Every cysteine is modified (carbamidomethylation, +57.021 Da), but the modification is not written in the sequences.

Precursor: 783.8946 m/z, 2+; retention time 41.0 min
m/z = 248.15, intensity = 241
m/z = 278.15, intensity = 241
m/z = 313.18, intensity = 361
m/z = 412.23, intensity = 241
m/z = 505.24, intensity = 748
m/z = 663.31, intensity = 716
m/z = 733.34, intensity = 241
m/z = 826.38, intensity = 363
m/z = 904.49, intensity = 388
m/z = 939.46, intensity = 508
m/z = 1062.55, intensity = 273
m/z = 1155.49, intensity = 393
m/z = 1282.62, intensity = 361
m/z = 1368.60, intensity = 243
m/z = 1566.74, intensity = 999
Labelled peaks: y4 505.24, y6 663.31, y8 939.46, b8 904.49, y7 826.38, b10 1062.55
Candidate peptides:
* VVNVSELYGTPCTK	90%
Formula: C68H111N17O23S
Calculated monoisotopic mass: 1565.7759 Da
Precursor mass error: -0.8 ppm
Backbone bonds with an ion: 4 of 13
Protein match: Ectonucleoside triphosphate diphosphohydrolase 1 (Entpd1, P55772)
Residues: 289-302
Observed mass: 1565.775 Da
Order taken from the database: V1-E6, G9-T10, P11-K14

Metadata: Species sampled: Mus musculus. Proteolysis was carried out with trypsin. The instrument used was TripleTOF 5600.